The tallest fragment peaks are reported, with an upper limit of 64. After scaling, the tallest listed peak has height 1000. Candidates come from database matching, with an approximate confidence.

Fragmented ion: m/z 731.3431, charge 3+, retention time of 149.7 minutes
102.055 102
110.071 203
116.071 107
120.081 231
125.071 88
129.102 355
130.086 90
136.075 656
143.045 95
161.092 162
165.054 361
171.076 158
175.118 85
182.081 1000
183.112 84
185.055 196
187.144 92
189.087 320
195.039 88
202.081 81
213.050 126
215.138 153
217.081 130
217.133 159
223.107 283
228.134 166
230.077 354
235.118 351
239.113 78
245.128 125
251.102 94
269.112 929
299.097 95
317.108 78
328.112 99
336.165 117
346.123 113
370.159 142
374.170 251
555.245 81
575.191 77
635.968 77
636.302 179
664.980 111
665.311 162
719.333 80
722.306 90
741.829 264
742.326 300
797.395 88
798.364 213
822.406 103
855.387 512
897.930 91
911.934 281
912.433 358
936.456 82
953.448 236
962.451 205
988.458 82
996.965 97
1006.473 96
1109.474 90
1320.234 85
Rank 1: DNSEEAKPHTPFEINITSY
How sure: firm
Close rivals: none close
Mods: none | Monoisotopic mass: 2191.0069 Da | Matched intensity: 75% | Bond coverage: 10 of 18 | Precursor neutral mass: 2191.007 Da | Order not shown by the fragments: D1-N2, A6-T10, P11-E13
Assignments:
imm. E	102.055
imm. H	110.071
imm. F	120.081
imm. Y	136.075
internal TS-CO	161.092
internal TS-H2O	171.076
y1	182.081
internal IT-CO	187.144
internal TS	189.087
a2	202.081
b2-NH3	213.050
internal IT	215.138
internal SE	217.081
internal PF-CO	217.133
internal IN	228.134
b2	230.077
internal PH	235.118
internal HT	239.113
internal PF	245.128
y2-H2O	251.102
y2	269.112
b3-H2O	299.097
b3	317.108
internal SEE-H2O	328.112
internal PHT	336.165
internal SEE	346.123
y3	370.159
internal PFE	374.170
b10^2	555.245
b5	575.191
b13^2	741.829
b13^2 iso1	742.326
b14^2	798.364
b15^2	855.387
b16^2	911.934
b16^2 iso1	912.433
b17-H2O^2	953.448
b17^2	962.451
b18-H2O^2	996.965
b10	1109.474

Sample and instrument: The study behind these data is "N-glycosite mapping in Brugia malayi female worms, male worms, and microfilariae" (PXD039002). The specimen is from Brugia malayi. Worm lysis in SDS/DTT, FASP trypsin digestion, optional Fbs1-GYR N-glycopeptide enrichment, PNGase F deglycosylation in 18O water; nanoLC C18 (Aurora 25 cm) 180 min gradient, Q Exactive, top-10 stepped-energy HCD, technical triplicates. Recorded for this sample: material: whole worms; time: adult male; treatment: PNGase F deglycosylation in 18O water; extract: total tryptic peptides (no enrichment). Proteolysis was carried out with trypsin. The mass spectrometer used for acquisition was Q Exactive.